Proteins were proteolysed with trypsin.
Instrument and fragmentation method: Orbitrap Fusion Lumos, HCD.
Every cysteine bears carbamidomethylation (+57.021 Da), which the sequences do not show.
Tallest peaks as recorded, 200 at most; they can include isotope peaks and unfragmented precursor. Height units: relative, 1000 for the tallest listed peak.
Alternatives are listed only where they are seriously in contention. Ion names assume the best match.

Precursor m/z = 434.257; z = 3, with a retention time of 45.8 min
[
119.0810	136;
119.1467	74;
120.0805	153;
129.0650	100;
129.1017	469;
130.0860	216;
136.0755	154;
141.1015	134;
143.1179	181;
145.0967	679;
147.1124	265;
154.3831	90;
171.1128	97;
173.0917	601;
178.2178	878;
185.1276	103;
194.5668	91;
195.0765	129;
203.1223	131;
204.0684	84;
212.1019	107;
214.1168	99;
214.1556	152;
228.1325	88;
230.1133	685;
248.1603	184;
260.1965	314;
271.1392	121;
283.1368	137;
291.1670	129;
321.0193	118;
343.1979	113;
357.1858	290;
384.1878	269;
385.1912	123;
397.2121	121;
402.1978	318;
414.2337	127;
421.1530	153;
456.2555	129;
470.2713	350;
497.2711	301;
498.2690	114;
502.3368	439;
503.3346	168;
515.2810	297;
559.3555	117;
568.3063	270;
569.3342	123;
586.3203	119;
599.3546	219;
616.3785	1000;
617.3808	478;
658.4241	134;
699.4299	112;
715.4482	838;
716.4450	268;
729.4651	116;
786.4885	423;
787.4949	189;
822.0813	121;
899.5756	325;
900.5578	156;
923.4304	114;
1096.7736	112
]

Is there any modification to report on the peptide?
Yes, this peptide carries a diglycine remnant of ubiquitin on K9.

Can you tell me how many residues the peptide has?
The peptide is 11 residues long.

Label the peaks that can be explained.
y1 +K at 147.1124, y2 +I at 260.1965, y3 +K(+114.04) at 502.3368, y4 +N at 616.3785, y5 +V at 715.4482, y6 +A at 786.4885, y7 +L at 899.5756, b2 +TA at 173.0917, b4 +TQ at 402.1978, b5 +L at 515.2810, b6 +A at 586.3203, y1-H2O at 129.1017, y1-NH3 at 130.0860, y4-NH3 at 599.3546, b4-H2O at 384.1878, b5-H2O at 497.2711, b6-H2O at 568.3063, a2 at 145.0967, internal AV-CO at 143.1179, internal AV at 171.1128, internal LA at 185.1276, internal TQ-H2O at 212.1019, internal VN at 214.1168, internal TQ at 230.1133, internal TQL at 343.1979, internal NK(+114.04) at 357.1858, internal ATQL at 414.2337, internal VNK(+114.04) at 456.2555, internal NK(+114.04)I at 470.2713, b4-H2O isotope at 385.1912, y4 isotope at 617.3808, y5 isotope at 716.4450, y6 isotope at 787.4949

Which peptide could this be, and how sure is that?
TATQLAVNK(+114.04)IK - very high

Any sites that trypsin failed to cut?
None were missed.